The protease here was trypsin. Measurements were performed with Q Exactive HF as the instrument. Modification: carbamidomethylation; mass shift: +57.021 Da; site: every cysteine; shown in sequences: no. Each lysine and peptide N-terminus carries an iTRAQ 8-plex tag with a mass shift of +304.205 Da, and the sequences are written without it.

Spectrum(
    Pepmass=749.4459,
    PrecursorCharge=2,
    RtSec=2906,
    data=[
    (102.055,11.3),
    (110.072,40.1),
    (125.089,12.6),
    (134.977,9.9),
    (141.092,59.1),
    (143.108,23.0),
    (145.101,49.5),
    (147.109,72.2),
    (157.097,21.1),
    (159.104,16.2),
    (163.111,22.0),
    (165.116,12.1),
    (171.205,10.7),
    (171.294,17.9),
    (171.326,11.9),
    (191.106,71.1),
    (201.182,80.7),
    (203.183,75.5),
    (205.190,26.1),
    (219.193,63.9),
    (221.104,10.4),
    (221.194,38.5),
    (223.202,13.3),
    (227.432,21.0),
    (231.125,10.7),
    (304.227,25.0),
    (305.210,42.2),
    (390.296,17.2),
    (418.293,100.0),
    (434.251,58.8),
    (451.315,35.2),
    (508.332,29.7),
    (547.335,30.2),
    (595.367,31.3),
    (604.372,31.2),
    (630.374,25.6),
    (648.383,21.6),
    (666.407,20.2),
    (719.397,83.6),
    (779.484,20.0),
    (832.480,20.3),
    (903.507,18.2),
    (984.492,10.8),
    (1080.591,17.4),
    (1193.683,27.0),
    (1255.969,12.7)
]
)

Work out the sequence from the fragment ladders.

Charge 2+ and m/z 749.4459 put the neutral mass of the precursor at 1496.877 Da.

y ions in order from the C-terminus, measured from water plus a proton (19.018):
y1 451.315: +432.297 = K(+304.21)
y2 508.332: +57.017 = G
y3 595.367: +87.035 = S
y4 666.407: +71.040 = A
y5 779.484: +113.077 = L/I
y7 1080.591: +301.107 = a gap (could be D + W, in either order)
Taking the last y ion from MH+ leaves 417.29 = L/I with the terminal +304.21

The b ladder begins at 1.007 (a proton) and is read from the N-terminus:
b1 418.293: +417.286 = L/I with the terminal +304.21
b2 604.372: +186.079 = W
b3 719.397: +115.025 = D
b4 832.480: +113.083 = L/I

Peptide match IWDLASGK; calc. mass 1496.881 Da. The masses do not tell L from I, so that choice is not read from the ladders.

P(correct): 99%
Explained peaks: 418.293 (b1), 719.397 (b3), 305.210 (cleaved tag), 451.315 (y1), 595.367 (y3), 604.372 (b2), 508.332 (y2), 832.480 (b4), 666.407 (y4), 779.484 (y5), 1080.591 (y7), 390.296 (a1)